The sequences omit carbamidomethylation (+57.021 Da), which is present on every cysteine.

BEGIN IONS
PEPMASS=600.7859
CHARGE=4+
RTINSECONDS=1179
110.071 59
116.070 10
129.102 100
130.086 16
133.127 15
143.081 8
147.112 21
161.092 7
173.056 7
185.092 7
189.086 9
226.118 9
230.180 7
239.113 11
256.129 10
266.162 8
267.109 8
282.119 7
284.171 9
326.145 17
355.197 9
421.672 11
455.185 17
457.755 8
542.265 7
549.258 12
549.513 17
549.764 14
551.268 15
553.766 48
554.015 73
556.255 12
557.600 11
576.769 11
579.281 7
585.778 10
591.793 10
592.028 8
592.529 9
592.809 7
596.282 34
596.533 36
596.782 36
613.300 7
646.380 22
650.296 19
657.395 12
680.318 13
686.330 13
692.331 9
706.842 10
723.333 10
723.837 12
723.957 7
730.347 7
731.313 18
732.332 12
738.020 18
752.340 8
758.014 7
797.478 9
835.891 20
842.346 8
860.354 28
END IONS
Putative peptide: STHEFKPQSGAEIKEGCETHK
Probability correct: 0.99
Mods: only the fixed ones
Molecular formula: C101H158N30O36S
Explained intensity: 72%
Backbone bonds with an ion: 12 of 20
Measured neutral mass: 2399.114 Da
Residues the ladder does not order: S1-T2, F5-K6, P7-Q8, S9-A11, G16-T19
Fragment ions: 147.112: y1, 284.171: y2, 731.313: y6, 860.354: y7, 551.268: y9++, 723.333: y13++, 835.891: y15++, 557.600: y15+++, 692.331: y18+++, 738.020: y19+++, 553.766: y19++++, 189.086: b2, 326.145: b3, 455.185: b4, 730.347: b6, 585.778: b11++, 650.296: b12++, 706.842: b13++, 129.102: y1-H2O, 130.086: y1-NH3, 266.162: y2-H2O, 842.346: y7-H2O, 421.672: y7-H2O++, 542.265: y9-H2O++, 576.769: b11-H2O++, 161.092: a2, 596.282: precursor-H2O++++, 596.533: precursor-NH3++++, 226.118: PQ internal, 239.113: TH internal, 267.109: HE internal, 110.071: H immonium, 554.015: y19++++ 13C, 596.782: precursor-NH3++++ 13C, 723.837: y13++ 13C

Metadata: Species sampled: Homo sapiens. Recorded for this sample: extract: whole proteome; method: triplex SILAC (light/medium/heavy), basic reversed-phase fractionation, Q Exactive; silac mix: light lenalidomide 1 uM, medium lenalidomide 10 uM, heavy DMSO; fraction: 12. The digestion used trypsin. Fragmentation was carried out by HCD.